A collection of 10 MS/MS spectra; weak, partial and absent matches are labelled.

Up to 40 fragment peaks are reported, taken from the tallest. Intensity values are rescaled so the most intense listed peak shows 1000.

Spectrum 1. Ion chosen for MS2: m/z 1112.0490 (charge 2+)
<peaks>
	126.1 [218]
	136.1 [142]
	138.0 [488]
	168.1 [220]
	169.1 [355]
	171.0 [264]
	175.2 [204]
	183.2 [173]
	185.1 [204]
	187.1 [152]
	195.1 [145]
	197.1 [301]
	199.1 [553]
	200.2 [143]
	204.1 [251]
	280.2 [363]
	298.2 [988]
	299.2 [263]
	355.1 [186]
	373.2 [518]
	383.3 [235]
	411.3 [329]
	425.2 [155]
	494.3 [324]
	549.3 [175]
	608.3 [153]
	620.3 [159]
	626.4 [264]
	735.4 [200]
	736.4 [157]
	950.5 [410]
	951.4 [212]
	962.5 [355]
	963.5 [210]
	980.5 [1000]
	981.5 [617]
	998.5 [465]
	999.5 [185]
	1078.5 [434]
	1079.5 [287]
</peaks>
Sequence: no confident match

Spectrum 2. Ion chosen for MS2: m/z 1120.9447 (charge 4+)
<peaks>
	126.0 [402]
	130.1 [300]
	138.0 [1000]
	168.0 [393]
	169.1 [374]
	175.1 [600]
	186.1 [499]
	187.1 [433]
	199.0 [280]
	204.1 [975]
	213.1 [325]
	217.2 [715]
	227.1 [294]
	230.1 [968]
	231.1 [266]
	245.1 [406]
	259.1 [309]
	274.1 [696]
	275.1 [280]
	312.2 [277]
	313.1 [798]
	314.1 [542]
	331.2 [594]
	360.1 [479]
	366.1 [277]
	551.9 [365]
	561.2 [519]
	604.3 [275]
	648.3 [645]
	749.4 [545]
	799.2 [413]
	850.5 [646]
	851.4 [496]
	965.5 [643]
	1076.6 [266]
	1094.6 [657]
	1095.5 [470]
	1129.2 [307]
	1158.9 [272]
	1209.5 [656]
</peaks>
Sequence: unassigned

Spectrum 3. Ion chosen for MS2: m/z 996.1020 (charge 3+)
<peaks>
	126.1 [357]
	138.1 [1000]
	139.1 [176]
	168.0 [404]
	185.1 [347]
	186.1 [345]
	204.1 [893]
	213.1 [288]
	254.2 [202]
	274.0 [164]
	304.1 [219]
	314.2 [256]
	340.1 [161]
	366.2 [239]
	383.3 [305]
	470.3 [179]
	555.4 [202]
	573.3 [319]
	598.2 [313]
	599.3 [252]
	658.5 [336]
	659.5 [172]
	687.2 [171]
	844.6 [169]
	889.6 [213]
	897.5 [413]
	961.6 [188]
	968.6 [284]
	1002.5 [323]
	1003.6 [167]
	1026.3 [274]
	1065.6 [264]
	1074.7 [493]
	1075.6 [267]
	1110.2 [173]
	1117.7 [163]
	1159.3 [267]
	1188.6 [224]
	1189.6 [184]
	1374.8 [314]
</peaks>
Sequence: unassigned

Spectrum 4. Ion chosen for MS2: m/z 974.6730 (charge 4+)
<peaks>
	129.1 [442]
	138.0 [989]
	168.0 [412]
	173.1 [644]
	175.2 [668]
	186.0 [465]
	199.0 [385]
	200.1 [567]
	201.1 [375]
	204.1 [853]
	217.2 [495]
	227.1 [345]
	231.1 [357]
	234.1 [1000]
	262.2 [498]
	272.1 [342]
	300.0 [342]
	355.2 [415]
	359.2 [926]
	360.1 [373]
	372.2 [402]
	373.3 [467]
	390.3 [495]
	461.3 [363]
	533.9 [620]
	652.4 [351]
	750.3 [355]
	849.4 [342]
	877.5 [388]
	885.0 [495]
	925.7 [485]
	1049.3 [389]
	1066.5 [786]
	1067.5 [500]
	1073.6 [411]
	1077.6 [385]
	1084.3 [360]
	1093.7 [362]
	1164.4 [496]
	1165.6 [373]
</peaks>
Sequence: no reliable match

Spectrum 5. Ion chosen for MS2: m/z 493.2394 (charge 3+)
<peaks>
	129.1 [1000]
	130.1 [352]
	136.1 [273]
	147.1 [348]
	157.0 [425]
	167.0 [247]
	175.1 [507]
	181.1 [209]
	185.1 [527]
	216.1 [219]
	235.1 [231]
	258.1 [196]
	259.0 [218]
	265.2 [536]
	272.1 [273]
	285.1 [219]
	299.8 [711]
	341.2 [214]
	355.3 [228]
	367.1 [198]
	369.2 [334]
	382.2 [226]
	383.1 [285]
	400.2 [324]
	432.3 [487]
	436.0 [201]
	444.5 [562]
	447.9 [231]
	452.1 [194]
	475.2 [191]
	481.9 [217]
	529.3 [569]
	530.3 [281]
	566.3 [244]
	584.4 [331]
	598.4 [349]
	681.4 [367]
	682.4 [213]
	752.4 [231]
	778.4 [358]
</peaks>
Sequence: RLSGPSTPSPS(ph)PSK (prob. 30%) / RLSGPST(ph)PSPSPSK (prob. 25%) / RLSGPSTPS(ph)PSPSK (prob. 20%) / RLSGPSTPSPSPS(ph)K (prob. 15%)
The peaks do not settle the modification site.
Fragment matches (best match):
m/z 147.1: y1
m/z 598.4: b6
m/z 299.8: b6^2
m/z 216.1: y2-18
m/z 400.2: y4-98
m/z 584.4: y6-98
m/z 475.2: y9-18^2
m/z 481.9: b10-18^2
m/z 129.1: a1 or y1-18
m/z 341.2: y7-98^2 or b7-18^2

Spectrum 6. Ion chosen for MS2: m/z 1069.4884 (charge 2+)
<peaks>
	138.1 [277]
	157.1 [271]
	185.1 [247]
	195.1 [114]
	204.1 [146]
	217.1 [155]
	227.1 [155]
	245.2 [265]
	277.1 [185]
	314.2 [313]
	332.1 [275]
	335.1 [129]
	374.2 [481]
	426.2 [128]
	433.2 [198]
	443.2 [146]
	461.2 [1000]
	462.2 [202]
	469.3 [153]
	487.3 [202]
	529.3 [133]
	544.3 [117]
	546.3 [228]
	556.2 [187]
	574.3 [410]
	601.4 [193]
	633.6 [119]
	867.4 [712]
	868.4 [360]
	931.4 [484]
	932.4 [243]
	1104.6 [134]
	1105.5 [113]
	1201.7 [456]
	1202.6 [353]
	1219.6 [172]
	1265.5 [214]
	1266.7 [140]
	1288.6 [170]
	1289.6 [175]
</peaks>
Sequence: not identified

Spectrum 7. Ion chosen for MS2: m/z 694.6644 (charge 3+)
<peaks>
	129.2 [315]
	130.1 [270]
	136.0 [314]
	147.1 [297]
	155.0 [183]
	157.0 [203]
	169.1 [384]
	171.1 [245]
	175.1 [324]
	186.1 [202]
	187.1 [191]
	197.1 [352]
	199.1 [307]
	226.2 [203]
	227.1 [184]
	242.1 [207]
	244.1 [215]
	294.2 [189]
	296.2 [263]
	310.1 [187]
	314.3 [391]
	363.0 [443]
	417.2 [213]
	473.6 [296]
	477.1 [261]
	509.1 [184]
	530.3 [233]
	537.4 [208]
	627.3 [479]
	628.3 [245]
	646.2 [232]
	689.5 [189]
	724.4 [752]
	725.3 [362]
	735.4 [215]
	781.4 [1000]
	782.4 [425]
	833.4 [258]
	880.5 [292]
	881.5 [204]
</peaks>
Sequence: no reliable match

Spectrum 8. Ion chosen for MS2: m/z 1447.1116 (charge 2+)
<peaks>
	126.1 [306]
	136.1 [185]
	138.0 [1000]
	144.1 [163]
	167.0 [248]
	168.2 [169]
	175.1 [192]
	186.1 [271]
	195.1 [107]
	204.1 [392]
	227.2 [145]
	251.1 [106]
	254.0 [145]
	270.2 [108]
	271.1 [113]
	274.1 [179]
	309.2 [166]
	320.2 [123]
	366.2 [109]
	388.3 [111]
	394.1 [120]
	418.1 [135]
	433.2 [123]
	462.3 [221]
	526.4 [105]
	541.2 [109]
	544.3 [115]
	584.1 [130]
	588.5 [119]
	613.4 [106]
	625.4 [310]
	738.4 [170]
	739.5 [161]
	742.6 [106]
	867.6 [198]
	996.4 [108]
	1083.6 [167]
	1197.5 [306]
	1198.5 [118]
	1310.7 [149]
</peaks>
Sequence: no reliable match

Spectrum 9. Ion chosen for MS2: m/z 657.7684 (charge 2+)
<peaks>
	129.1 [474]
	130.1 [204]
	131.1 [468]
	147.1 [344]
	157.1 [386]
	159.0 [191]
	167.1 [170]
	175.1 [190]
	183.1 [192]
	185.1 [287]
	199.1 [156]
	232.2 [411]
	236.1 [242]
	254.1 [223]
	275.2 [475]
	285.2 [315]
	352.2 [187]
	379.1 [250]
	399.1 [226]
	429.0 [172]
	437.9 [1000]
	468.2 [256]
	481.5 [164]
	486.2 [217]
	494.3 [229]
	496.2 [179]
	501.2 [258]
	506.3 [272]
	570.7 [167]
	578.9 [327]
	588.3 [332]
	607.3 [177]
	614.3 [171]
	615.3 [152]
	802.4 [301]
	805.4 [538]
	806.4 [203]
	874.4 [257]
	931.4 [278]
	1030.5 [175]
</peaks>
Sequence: SAPSS(ph)PTLDCEK (prob. 90%) / SAPS(ph)SPTLDCEK (prob. 5%)
The peaks do not settle the modification site.
Theoretical neutral mass: 1313.5210 Da
Share of listed intensity explained: 41%
Fragment matches (best match):
m/z 147.1: y1
m/z 379.1: y3
m/z 494.3: y4
m/z 805.4: y7
m/z 578.9: y10^2
m/z 614.3: y11^2
m/z 159.0: b2
m/z 129.1: y1-18
m/z 874.4: y8-98
m/z 437.9: y8-98^2
m/z 131.1: a2
m/z 607.3: y5 or b6
m/z 806.4: y7 M+1

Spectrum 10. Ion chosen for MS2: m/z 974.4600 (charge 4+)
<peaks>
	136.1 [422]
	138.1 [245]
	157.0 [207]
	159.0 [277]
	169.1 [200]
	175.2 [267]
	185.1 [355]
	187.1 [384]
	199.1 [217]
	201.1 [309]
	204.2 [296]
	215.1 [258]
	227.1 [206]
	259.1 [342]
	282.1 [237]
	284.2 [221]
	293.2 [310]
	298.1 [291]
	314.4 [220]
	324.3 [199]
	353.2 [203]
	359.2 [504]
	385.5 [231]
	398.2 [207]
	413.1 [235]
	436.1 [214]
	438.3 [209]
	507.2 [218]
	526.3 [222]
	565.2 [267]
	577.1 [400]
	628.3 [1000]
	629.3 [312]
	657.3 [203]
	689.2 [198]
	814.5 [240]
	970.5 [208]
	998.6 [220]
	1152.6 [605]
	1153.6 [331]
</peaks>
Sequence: no peptide assigned

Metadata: Organism(s): Mus musculus. The mass spectrometer was Orbitrap Fusion Lumos. Fragment m/z values are accurate only to about 0.5.